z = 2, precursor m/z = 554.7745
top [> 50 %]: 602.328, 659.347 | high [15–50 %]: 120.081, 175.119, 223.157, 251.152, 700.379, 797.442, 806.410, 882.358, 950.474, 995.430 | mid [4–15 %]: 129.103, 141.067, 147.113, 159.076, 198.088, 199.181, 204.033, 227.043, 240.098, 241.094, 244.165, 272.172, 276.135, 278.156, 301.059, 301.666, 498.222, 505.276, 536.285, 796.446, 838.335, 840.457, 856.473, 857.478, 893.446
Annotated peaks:
y7	659.347
y6	602.328
y8	806.410
F immonium	120.081
y10	950.474
y1	175.119
b2	159.076
y6++	301.666
b3-H2O	198.088
y9	893.446
y5	505.276
b2-H2O	141.067
Peptide candidates: {"ASGSFGPTTAGR": "99%"}
Formula: C46H73N15O17 | Theoretical neutral mass: 1107.5309 Da | Precursor error: +3.2 ppm | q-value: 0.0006

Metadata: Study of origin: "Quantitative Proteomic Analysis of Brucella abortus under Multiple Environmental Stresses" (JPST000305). The origin of the sample is Brucella abortus. Cells were washed, sonicated in lysis buffer, then proteins were reduced, alkylated and trypsin-digested in solution. Nano-LC C18, 195 min gradient, Q Exactive HF, data-dependent top-15 HCD, label-free quantification with Proteome Discoverer/SEQUEST. Proteolysis: trypsin.